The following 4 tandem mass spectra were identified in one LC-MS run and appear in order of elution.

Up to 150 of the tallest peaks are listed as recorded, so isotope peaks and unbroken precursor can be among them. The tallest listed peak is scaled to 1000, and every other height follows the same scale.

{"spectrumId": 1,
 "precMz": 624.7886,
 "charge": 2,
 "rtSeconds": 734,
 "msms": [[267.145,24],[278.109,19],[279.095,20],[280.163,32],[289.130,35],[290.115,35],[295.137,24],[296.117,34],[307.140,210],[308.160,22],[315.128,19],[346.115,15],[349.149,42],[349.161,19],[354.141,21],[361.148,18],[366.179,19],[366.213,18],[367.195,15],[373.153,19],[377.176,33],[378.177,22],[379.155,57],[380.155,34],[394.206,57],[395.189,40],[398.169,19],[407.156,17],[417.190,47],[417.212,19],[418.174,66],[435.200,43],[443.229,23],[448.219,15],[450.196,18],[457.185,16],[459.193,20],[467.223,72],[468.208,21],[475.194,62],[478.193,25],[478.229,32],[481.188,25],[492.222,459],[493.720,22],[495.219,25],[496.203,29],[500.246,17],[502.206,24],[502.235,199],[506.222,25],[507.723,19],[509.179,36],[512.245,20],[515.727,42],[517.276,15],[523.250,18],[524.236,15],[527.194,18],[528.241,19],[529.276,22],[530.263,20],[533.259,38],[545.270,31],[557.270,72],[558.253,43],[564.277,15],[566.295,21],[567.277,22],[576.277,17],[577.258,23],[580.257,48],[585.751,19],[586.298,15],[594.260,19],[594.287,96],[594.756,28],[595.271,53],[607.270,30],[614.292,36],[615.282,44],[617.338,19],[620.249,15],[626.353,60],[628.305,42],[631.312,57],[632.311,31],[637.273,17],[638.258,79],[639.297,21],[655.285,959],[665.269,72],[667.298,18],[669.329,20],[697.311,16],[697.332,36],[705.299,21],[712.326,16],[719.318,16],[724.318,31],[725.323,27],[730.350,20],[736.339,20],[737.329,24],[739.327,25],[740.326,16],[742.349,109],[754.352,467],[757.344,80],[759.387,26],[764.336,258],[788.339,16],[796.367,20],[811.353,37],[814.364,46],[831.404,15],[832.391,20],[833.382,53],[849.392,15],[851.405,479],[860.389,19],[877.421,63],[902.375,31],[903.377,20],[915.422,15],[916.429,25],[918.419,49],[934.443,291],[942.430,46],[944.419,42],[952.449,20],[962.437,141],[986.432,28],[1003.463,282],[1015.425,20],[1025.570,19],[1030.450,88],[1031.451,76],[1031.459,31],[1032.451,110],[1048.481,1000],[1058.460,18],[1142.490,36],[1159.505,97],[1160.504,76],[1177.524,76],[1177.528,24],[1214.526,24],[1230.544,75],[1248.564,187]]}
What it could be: {"AENKEC[Carbamidomethyl]PLC[Carbamidomethyl]K": 0.95}
Matched peaks: y2 +C[Carbamidomethyl]K at 307.140, y4 +PL at 517.276, y7 +KEC[Carbamidomethyl] at 934.443, y8 +N at 1048.481, y9 +E at 1177.528, b3 +AEN at 315.128, b4 +K at 443.229, b8 at 942.430, y2-H2O at 289.130, y2-NH3 at 290.115, y4-NH3 at 500.246, y6-H2O at 788.339, y7-H2O at 916.429, y9-H2O at 1159.505, y9-H2O 2+ at 580.257, parent at 1248.564, int(KEC[Carbamidomethyl]) at 418.174, y9-H2O M+1 at 1160.504

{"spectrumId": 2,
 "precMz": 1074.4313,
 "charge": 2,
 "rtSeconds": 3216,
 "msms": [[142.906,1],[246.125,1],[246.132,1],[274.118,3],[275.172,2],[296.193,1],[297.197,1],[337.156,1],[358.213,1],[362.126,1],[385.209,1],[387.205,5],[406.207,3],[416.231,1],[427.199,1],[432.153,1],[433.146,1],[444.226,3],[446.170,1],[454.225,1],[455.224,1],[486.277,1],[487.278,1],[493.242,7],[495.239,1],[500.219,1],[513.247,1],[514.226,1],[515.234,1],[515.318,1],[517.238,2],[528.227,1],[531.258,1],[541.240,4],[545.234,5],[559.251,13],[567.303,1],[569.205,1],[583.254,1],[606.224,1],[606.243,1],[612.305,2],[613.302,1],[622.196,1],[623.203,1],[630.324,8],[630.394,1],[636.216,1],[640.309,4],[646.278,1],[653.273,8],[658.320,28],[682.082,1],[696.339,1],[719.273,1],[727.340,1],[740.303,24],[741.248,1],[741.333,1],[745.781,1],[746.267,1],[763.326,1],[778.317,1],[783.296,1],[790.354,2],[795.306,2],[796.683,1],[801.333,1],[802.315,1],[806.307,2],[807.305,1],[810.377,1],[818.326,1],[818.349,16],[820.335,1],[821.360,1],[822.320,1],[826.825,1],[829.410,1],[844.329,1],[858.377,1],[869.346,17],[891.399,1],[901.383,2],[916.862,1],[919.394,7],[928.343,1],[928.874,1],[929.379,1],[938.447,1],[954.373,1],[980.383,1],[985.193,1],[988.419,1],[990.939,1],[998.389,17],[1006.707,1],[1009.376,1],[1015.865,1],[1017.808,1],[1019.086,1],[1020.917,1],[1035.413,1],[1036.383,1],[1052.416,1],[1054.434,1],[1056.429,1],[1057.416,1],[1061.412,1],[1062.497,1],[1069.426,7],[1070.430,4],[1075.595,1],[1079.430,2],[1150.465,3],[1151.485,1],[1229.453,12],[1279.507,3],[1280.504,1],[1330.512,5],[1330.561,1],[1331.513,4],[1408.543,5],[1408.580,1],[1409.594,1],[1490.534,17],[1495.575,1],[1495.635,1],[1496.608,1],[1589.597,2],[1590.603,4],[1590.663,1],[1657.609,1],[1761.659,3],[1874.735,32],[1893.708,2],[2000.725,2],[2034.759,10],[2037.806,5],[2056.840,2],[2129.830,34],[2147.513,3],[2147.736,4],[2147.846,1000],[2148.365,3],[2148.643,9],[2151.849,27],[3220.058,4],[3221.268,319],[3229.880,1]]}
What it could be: {"LC[Carbamidomethyl]LGDVC[Carbamidomethyl]TC[Carbamidomethyl]AEESC[Carbamidomethyl]SMQK": 0.90}
Matched peaks: y2 +QK at 275.172, y3 +M at 406.207, y4 +S at 493.242, y5 +C[Carbamidomethyl] at 653.273, y6 +S at 740.303, y7 +E at 869.346, y8 +E at 998.389, y9 +A at 1069.426, y10 +C[Carbamidomethyl] at 1229.453, y11 +T at 1330.512, y12 +C[Carbamidomethyl] at 1490.534, y13 +V at 1589.597, y13 2+ at 795.306, y15 +GD at 1761.659, y16 +L at 1874.735, y17 +C[Carbamidomethyl] at 2034.759, b2 +LC[Carbamidomethyl] at 274.118, b3 +L at 387.205, b4 +G at 444.226, b5 +D at 559.251, b6 +V at 658.320, b7 +C[Carbamidomethyl] at 818.349, b8 +T at 919.394, b9 +C[Carbamidomethyl] at 1079.430, b10 +A at 1150.465, b11 +E at 1279.507, b12 +E at 1408.543, b13 +S at 1495.575, y8-H2O at 980.383, y10-H2O 2+ at 606.224, y17-NH3 2+ at 1009.376, b5-H2O at 541.240, b6-H2O at 640.309, b8-H2O at 901.383, b9-H2O at 1061.412, a2 at 246.125, a4 at 416.231, a5 at 531.258, a6 at 630.324, a7 at 790.354, a8 at 891.399, parent at 2147.846, y9 M+1 at 1070.430, b11 M+1 at 1280.504, y11 M+1 at 1331.513

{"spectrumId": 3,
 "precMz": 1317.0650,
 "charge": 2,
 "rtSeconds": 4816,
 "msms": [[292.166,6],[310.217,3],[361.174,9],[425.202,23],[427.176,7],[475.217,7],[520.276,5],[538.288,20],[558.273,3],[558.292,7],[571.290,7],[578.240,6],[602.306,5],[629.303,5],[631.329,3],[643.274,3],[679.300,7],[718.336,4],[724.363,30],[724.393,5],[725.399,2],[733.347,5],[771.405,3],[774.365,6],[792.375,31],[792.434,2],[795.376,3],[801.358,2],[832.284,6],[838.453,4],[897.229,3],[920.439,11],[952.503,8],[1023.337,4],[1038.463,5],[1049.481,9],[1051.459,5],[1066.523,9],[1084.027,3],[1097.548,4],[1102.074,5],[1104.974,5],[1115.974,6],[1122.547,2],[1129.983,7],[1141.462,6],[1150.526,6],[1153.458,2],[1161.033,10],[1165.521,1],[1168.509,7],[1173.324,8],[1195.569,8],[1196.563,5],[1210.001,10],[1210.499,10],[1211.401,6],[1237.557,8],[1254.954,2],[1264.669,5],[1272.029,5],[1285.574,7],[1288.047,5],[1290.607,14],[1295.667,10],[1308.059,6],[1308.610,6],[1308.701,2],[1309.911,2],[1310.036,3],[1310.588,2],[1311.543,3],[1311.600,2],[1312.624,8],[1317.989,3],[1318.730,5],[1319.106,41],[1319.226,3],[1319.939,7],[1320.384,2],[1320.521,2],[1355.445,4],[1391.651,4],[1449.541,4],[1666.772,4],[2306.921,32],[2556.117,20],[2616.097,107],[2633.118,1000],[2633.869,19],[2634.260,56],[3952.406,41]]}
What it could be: {"LTLDDAYQENC[Carbamidomethyl]DEDNLWLDYK": 0.90}
Matched peaks: y3 +DYK at 425.202, y4 +L at 538.288, y5 +W at 724.363, y8 +DNL at 1066.523, y9 +E at 1195.569, y10 +D at 1310.588, y18 2+ at 1153.458, y19 2+ +L at 1210.001, b5 at 558.273, b7 +AY at 792.375, b8 +Q at 920.439, b9 +E at 1049.481, y2-H2O at 292.166, y4-H2O at 520.276, b7-H2O at 774.365, b19-NH3 at 2306.921, parent-H2O 2+ at 1308.059, parent at 2633.118, y9 M+1 at 1196.563, y19 2+ M+1 at 1210.499, y10 M+1 at 1311.600

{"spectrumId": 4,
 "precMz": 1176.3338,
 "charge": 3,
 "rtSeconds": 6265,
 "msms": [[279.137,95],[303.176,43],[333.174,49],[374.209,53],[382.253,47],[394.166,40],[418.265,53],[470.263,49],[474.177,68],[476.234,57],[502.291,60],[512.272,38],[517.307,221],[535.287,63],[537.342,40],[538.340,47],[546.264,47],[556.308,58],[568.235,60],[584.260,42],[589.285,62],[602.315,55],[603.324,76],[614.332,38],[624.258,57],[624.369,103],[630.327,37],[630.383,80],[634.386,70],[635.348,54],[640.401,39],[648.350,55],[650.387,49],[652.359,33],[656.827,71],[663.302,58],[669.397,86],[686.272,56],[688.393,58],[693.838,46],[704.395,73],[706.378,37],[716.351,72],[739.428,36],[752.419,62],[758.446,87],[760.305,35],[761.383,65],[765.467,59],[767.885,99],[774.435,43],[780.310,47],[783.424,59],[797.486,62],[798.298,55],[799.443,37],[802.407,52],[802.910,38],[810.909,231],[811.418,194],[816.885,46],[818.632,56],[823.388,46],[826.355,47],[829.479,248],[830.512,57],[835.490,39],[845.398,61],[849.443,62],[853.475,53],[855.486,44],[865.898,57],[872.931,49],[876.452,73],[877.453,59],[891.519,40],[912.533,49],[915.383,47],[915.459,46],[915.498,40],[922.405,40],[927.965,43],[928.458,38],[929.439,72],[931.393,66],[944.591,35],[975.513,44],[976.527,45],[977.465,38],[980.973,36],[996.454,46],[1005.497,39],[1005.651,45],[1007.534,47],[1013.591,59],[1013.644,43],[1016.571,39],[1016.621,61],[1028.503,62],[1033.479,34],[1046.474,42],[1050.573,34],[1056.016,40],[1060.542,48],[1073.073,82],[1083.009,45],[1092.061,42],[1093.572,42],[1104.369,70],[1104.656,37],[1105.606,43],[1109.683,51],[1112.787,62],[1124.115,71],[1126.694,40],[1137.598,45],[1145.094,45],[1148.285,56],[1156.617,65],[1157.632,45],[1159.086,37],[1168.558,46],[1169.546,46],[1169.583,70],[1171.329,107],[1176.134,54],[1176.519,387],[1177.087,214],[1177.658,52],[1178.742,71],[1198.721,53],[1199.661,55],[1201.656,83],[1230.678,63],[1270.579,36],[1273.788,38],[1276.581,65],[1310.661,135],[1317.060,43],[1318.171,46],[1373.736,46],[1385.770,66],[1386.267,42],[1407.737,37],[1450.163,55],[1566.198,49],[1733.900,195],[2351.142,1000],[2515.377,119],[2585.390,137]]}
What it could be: {"QLLDSLQTGPEQPNVIISPLSVALALAQLTLGAR": 0.85}
Matched peaks: y3 +GAR at 303.176, y5 +TL at 517.307, y6 +L at 630.383, y7 +Q at 758.446, y8 +A at 829.479, y10 +AL at 1013.591, y11 +L at 1126.694, y16 2+ at 797.486, b4 at 470.263, b12 at 1310.661, b16 at 1733.900, b25 at 2585.390, y11-NH3 at 1109.683, b6-H2O at 652.359

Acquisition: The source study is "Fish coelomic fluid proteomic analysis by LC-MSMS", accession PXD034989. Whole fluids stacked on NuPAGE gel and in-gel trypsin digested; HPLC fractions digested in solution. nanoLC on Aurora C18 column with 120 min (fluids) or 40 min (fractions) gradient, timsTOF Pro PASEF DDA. Digestion: trypsin. Data were collected on timsTOF Pro.